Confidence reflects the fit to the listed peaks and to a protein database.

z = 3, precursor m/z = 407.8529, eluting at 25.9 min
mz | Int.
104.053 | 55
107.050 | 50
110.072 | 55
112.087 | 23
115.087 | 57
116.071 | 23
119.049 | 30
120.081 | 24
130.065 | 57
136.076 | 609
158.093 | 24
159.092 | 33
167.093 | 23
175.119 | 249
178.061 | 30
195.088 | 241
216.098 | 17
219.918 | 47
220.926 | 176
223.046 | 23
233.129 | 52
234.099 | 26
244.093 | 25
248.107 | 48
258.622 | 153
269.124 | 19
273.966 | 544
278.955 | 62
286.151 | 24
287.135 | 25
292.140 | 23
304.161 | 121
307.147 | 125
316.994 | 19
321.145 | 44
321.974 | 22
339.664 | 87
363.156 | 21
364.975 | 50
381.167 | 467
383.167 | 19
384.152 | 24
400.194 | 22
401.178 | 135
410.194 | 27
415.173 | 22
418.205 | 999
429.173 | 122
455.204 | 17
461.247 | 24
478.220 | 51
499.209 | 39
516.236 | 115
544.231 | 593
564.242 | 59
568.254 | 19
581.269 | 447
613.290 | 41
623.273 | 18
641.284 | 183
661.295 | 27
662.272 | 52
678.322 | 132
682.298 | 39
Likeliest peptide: GHWYPYNER
Estimated confidence: 99%
PTMs: none | Molecular formula: C57H72N16O15 | Theoretical neutral mass: 1220.5363 Da | Backbone bonds with an ion: 7 of 8 | Protein match: Zinc finger and BTB domain-containing protein 34 (ZBTB34, Q8NCN2) | Location: 363-371 | Measured neutral mass: 1220.537 Da
Fragment ions: y1+ at 175.119, y2+ at 304.161, y3+ at 418.205, y4+ at 581.269, y5+ at 678.322, y5++ at 339.664, b2+ at 195.088, b3+ at 381.167, b4+ at 544.231, b5+ at 641.284, b5++ at 321.145, y1-NH3+ at 158.093, y2-H2O+ at 286.151, y2-NH3+ at 287.135, y3-H2O+ at 400.194, y3-NH3+ at 401.178, y4-NH3+ at 564.242, y5-NH3+ at 661.295, b3-H2O+ at 363.156, b5-H2O+ at 623.273, a2+ at 167.093, a4+ at 516.236, a5+ at 613.290, internal NE-CO at 216.098, internal NE at 244.093, imm H at 110.072, imm R-NH3 at 112.087, imm Y at 136.076, imm W at 159.092

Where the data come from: Sample origin: Homo sapiens. U2OS cells expressing lysine-deficient tagged SUMO; SUMO conjugates purified, digested, SUMO-modified peptides enriched and analysed unfractionated and in fractions by nanoLC-MS/MS on a Q Exactive HF. The sample: strain: U2OS; material: cells; method: Q Exactive HF; fraction: F2. For digestion, trypsin was used. Precursors were fragmented using HCD.